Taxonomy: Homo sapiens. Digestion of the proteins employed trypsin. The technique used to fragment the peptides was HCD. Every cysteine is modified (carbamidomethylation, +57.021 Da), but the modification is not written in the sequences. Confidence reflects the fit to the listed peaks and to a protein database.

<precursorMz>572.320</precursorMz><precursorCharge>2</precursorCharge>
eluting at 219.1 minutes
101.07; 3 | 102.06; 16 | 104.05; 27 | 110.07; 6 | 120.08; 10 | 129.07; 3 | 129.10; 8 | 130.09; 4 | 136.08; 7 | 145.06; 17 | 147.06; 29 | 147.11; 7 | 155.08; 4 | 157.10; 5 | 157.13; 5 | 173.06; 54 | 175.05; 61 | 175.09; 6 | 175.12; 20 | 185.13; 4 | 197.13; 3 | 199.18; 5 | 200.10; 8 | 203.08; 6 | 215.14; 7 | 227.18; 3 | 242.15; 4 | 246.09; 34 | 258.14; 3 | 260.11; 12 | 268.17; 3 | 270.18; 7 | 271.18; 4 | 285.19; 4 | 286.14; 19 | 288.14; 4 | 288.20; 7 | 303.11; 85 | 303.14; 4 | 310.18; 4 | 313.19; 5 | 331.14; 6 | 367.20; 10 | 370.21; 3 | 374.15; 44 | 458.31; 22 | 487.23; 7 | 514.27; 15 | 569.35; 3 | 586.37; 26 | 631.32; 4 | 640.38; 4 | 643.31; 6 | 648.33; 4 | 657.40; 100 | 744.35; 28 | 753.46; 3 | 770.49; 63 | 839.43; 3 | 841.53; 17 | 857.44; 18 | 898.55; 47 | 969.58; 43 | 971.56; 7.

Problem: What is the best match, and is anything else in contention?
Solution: [+43.0058]-MAGAIAQGLIR 0.99

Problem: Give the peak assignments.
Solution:
ion	m/z
imm Q	101.07
imm M	104.05
AG internal	129.07
a1	147.06
AI-CO internal	157.13
b1	175.05
y1	175.12
AI internal	185.13
LI-CO internal	199.18
AQ internal	200.10
LI internal	227.18
GAI internal	242.15
b2	246.09
y2-NH3	271.18
y2	288.20
b3	303.11
IAQ internal	313.19
IAQG internal	370.21
b4	374.15
y4	458.31
b5	487.23
y5-NH3	569.35
y5	586.37
y6-NH3	640.38
y6	657.40
y7-NH3	753.46
y7	770.49
y8	841.53
y9	898.55
y10	969.58